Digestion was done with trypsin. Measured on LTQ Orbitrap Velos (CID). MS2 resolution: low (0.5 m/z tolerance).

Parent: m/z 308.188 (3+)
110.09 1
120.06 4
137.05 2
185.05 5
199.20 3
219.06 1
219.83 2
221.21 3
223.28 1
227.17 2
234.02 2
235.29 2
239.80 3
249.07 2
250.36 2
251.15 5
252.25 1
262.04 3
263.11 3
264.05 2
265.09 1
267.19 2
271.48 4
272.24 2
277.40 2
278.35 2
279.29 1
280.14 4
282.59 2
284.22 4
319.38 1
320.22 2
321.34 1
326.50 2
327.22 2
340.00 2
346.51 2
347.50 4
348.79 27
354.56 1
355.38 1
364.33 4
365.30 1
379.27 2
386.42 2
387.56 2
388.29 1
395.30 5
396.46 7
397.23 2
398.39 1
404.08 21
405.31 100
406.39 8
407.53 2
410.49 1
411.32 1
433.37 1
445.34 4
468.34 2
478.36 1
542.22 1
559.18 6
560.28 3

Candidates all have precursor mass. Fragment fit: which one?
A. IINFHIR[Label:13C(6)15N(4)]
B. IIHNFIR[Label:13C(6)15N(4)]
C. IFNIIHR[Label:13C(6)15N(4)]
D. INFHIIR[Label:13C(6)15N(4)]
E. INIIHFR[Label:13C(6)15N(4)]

It is B, IIHNFIR[Label:13C(6)15N(4)].

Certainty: strong
Identified fragments:
mz,ion
120.06,imm(F)
185.05,y1
199.20,a2
227.17,b2
239.80,b4 2+
348.79,y5 2+
364.33,b3
405.31,y6 2+
445.34,y3
559.18,y4
560.28,y4 M+1